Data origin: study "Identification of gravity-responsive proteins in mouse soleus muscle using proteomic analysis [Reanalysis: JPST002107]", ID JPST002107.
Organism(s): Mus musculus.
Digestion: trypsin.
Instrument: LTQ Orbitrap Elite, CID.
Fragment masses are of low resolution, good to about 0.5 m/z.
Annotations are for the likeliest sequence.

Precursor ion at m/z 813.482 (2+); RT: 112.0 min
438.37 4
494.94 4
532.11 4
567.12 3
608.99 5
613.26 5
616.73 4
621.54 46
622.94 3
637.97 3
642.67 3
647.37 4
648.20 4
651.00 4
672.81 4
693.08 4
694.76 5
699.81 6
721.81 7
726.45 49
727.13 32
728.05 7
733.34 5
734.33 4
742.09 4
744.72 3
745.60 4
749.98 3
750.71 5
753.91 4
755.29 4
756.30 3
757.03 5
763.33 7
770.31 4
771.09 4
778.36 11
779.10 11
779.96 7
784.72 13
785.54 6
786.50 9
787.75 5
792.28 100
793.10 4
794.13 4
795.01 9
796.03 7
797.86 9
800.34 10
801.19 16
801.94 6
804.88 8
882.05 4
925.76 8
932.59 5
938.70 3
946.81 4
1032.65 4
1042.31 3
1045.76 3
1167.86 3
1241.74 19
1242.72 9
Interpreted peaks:
621.54 y11(2+)
726.45 y13(2+) or b13(2+)
733.34 y6
786.50 y7-H2O
932.59 y8
1045.76 y9
1241.74 y11
1242.72 y11+i
ID: [Carbamyl]-MPIPVIQAFGILKR (outside chance)
Precursor neutral mass: 1624.949 Da